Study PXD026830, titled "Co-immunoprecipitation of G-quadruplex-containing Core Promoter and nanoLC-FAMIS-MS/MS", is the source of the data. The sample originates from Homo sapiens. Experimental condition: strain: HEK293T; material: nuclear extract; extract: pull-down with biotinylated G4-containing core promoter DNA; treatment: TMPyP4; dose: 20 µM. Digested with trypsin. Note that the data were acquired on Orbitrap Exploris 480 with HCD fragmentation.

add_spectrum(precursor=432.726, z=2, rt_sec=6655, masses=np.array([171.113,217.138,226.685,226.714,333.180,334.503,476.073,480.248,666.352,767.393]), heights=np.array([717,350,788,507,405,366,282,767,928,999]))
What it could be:
1) PTSVFGEK, 99%
Chemical formula: C39H61N9O13 | Intensity explained: 62% | Bond coverage: 4 of 7 | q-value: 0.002 | From protein: Nucleolar protein 56 (NOP56, O00567) | Location: 389-396 | Neutral mass: 863.437 Da
Fragment assignments:
171.113: a2+
333.180: y3+
480.248: y4+
666.352: y6+
767.393: y7+